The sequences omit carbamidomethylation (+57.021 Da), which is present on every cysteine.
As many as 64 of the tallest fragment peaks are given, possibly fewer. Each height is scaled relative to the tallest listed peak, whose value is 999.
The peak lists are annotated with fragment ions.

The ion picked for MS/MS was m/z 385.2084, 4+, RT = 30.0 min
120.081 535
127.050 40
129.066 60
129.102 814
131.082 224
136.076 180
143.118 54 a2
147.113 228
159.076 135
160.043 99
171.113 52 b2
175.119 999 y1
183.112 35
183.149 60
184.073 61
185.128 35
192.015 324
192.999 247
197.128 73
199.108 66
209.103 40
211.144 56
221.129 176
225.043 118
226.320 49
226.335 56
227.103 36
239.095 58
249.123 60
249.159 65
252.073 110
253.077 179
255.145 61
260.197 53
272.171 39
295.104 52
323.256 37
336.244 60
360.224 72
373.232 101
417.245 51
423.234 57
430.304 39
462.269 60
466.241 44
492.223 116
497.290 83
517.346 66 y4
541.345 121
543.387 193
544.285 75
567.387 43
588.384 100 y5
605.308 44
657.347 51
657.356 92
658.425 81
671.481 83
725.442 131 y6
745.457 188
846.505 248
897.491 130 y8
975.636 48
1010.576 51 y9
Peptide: LGNQDLGDHATLKR
Confidence in the match: 99%
Molecular formula: C64H108N22O22
Calculated monoisotopic mass: 1536.8009 Da
Precursor error: +2.4 ppm
Intensity explained: 20%
Neutral mass: 1536.804 Da

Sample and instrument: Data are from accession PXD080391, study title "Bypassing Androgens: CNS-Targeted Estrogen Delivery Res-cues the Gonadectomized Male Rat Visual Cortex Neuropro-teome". Taxon: Rattus norvegicus. Experimental condition: strain: Brown Norway; material: visual cortex. The enzyme used for digestion was trypsin. The measurements were made on Orbitrap Exploris 480.